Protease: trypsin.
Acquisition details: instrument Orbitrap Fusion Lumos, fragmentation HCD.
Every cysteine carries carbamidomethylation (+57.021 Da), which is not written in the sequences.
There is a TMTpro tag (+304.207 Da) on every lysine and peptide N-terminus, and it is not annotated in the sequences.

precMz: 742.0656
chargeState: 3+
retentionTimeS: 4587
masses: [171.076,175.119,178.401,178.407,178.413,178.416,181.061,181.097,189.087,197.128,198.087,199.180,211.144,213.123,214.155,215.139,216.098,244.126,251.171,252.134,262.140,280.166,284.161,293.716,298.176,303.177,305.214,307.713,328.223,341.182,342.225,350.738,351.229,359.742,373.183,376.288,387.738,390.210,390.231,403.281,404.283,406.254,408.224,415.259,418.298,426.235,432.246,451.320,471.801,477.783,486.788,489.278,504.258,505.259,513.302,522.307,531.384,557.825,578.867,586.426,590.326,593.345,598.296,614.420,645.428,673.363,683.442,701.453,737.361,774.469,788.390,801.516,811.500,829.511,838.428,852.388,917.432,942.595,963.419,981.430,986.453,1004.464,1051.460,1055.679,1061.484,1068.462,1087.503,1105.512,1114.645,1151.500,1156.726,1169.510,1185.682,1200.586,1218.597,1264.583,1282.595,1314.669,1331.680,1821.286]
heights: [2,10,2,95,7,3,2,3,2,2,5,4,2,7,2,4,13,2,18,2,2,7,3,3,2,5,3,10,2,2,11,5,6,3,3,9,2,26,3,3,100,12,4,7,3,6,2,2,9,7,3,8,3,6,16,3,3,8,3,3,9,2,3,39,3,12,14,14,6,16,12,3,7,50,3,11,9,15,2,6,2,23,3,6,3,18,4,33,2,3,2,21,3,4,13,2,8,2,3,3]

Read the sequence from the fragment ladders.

The 3+ precursor at m/z 742.0656 corresponds to a neutral mass of 2223.175 Da.

We read the y series from the C-terminus, starting from water plus a proton (19.018):
y1 175.119: +156.101 = R
y2 303.177: +128.058 = Q
y3 390.210: +87.033 = S
y4 489.278: +99.068 = V
y5 590.326: +101.048 = T
y6 737.361: +147.035 = M(+15.99)
y7 852.388: +115.027 = D
y8 981.430: +129.042 = E
y9 1068.462: +87.032 = S
y10 1169.510: +101.048 = T
y11 1282.595: +113.085 = L/I
The gap from the last y ion to the whole peptide (MH+) is 941.59, which corresponds to an open gap

b-ion series, N-terminus onward, starting at 1.007 (a proton):
b1 404.283: +403.276 = V with the terminal +304.21
b3 614.420: +210.137 = a gap, perhaps L/I + P
b4 701.453: +87.033 = S
b5 829.511: +128.058 = Q
b6 942.595: +113.084 = L/I
b7 1055.679: +113.084 = L/I
b8 1156.726: +101.047 = T

Result: V{210.137}SQLLTSEDM[+15.9949]TVSQR, incomplete where a mass is shown. Mass does not tell L from I, so L stands for either.

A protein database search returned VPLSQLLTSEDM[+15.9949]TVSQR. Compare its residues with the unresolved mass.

- PL: calculated 210.137, observed 210.137
Peptide mass: 2223.174 Da (calculated).

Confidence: 0.99
Fragment matches: 175.119 = y(1), 303.177 = y(2), 390.210 = y(3), 489.278 = y(4), 590.326 = y(5), 737.361 = y(6), 852.388 = y(7), 981.430 = y(8), 1068.462 = y(9), 1169.510 = y(10), 1282.595 = y(11), 404.283 = b(1), 614.420 = b(3), 701.453 = b(4), 829.511 = b(5), 942.595 = b(6), 1055.679 = b(7), 1156.726 = b(8), 373.183 = y(3)-NH3, 673.363 = y(6)-CH4SO, 788.390 = y(7)-CH4SO, 917.432 = y(8)-CH4SO, 963.419 = y(8)-H2O, 1004.464 = y(9)-CH4SO, 1105.512 = y(10)-CH4SO, 1151.500 = y(10)-H2O, 1218.597 = y(11)-CH4SO, 1264.583 = y(11)-H2O, 1331.680 = y(12)-CH4SO, 683.442 = b(4)-H2O, 811.500 = b(5)-H2O, 376.288 = a(1), 586.426 = a(3), 801.516 = a(5), 171.076 = internal TS-H2O, 189.087 = internal TS, 197.128 = internal LT-H2O, 198.087 = internal SQ-H2O, 211.144 = internal PL, 215.139 = internal LT, 216.098 = internal SQ, 280.166 = internal PLS-H2O, 298.176 = internal PLS, 328.223 = internal LLT, 426.235 = internal PLSQ, 305.214 = whole tag